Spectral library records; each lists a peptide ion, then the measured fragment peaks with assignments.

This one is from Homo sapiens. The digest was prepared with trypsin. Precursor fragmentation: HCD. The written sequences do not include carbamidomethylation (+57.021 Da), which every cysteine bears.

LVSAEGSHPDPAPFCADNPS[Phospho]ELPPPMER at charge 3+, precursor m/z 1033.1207
155.081:12
175.119:41 (y1)
185.165:59 (a2)
213.160:44 (b2)
216.097:13
229.154:34
254.149:13
288.118:10 (int(SAE))
296.124:42
301.186:11
304.161:15 (y2)
315.157:21 (y5 2+)
340.149:13
363.684:184 (y6 2+)
381.212:15
394.100:17 (int(PS[Phospho]E))
405.158:20 (int(PFC))
409.208:40
435.227:12
479.190:30
500.270:13 (b5)
507.185:52 (int(PS[Phospho]EL))
524.251:11
532.254:80 (y4)
552.249:12 (int(PPPME))
567.784:66 (y10-H3PO4 2+)
569.229:18
591.221:39 (int(PFCAD))
599.816:12
600.314:18
616.773:95 (y10 2+)
624.805:22 (y11-H3PO4 2+)
629.307:160 (y5)
631.305:14
704.290:10
705.264:37 (int(PFCADN))
708.356:14 (y6-H2O)
709.333:13 (y6-NH3)
726.360:999 (y6)
742.358:21
753.391:17 (a8)
781.310:19
781.383:32 (b8)
819.366:12
839.447:58 (y7)
876.381:14 (b17 2+)
908.746:14
910.899:22
919.915:39 (y16-H3PO4 2+)
922.413:12
924.398:12 (b18-H2O 2+)
925.397:16
931.401:10
933.408:21 (b18 2+)
933.911:29 (b18 2+ 13C)
936.423:21
949.395:30
960.412:11
968.490:33 (y8)
975.912:14
989.115:12
993.461:70 (b10)
994.784:23
1000.384:15
1007.933:15
1008.432:22
1023.418:15
1037.511:14 (y9-H3PO4)
1047.483:12
1048.481:13
1058.457:17
1065.501:99
1067.495:18
1072.453:32
1080.958:17 (b21-H3PO4 2+)
1081.470:31
1110.498:10
1115.010:11
1115.497:11
1120.496:14
1128.153:15
1129.000:25
1132.158:17
1133.563:12 (a12)
1134.562:164 (y10-H3PO4)
1137.505:30 (b22-H3PO4 2+)
1161.553:155 (b12)
1187.510:11
1232.549:13
1233.541:17
1248.601:21 (y11-H3PO4)
1363.634:14 (y12-H3PO4)
1394.615:17
1405.669:37 (b14)
1565.684:14
1654.663:12
1751.768:18 (b17)
1752.765:29 (b17 13C)
1865.812:55 (b18)
How sure: 99%